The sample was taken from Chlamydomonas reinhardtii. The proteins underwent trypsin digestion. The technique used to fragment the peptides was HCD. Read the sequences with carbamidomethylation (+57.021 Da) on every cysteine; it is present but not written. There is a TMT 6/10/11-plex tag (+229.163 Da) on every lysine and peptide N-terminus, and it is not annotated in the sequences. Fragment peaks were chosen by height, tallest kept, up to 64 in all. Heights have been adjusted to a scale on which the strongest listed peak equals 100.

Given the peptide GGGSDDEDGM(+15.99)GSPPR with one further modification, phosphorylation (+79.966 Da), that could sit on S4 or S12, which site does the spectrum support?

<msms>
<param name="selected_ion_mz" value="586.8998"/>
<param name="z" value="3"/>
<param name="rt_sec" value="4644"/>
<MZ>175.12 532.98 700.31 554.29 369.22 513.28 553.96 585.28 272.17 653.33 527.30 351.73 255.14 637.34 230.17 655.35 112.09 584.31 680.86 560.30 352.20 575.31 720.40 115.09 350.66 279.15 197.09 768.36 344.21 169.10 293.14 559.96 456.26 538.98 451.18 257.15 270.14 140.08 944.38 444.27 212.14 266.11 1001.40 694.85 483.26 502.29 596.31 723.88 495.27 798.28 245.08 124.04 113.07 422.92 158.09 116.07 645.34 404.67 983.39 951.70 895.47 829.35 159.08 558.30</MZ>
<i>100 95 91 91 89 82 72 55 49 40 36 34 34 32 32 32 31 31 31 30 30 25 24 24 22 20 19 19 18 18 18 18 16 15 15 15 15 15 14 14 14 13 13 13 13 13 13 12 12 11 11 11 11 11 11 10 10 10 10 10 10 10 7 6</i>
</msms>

With the modification on S4 there is a fit to y4 at 456.26, y5 at 513.28 and b6 at 798.28; with it on S12 there is not. The position is S4, as in GGGS(+79.97)DDEDGM(+15.99)GSPPR.

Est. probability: 0.99
Identified fragments: {"y1": 175.12, "b6-H3PO4": 700.31, "y3": 369.22, "y5": 513.28, "b5-H3PO4": 585.28, "y2": 272.17, "y7-CH4SO": 653.33, "y2-NH3": 255.14, "intact tag": 230.17, "imm. R-NH3": 112.09, "y3-NH3": 352.20, "y7-NH3++": 350.66, "y8-CH4SO": 768.36, "b2": 344.21, "y4": 456.26, "b8-H3PO4": 944.38, "b9-H3PO4": 1001.40, "y6-CH4SO": 596.31, "y5-H2O": 495.27, "b6": 798.28, "y1-NH3": 158.09, "b7-H3PO4": 829.35}